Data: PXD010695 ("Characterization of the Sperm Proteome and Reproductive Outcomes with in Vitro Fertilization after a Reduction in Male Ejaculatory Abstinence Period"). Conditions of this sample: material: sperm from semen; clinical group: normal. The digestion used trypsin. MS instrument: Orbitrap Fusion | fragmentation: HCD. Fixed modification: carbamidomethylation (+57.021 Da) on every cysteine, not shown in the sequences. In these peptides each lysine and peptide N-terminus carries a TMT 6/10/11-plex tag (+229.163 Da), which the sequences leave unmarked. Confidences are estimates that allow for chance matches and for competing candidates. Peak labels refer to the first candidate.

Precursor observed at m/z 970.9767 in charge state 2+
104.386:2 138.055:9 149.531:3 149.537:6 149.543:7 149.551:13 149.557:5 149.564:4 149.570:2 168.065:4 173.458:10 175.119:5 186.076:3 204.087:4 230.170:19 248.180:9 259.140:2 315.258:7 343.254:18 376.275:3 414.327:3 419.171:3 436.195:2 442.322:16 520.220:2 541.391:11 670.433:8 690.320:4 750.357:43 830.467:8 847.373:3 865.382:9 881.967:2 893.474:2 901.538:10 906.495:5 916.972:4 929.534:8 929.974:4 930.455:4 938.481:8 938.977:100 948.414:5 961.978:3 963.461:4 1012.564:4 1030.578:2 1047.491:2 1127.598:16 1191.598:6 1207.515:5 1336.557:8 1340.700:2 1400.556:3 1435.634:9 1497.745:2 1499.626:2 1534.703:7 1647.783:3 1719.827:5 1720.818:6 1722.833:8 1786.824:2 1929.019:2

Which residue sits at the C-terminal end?
R, arginine.

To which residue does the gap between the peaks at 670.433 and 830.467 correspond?
Difference 160.034, in line with cysteine (C) with carbamidomethylation (residue mass 160.031).

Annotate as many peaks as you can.
175.12,y1
436.20,y3
750.36,y6
865.38,y7
1400.56,y11
1499.63,y12
343.25,b1
442.32,b2
541.39,b3
670.43,b4
830.47,b5
929.53,b6
1191.60,b8
259.14,y2-NH3
419.17,y3-NH3
520.22,y4-NH3
847.37,y7-H2O
948.41,y8-CH4SO
1047.49,y9-CH4SO
1207.52,y10-CH4SO
1336.56,y11-CH4SO
1435.63,y12-CH4SO
1534.70,y13-CH4SO
1012.56,b7-CH4SO
1127.60,b8-CH4SO
1340.70,b10-CH4SO
1647.78,b12-H2O
315.26,a1
414.33,a2
901.54,a6
938.98,p-CH4SO++
961.98,p-H2O++
230.17,intact tag

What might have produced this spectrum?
{"LVVECVM(ox)N(deam)NVTCTR": "99%"}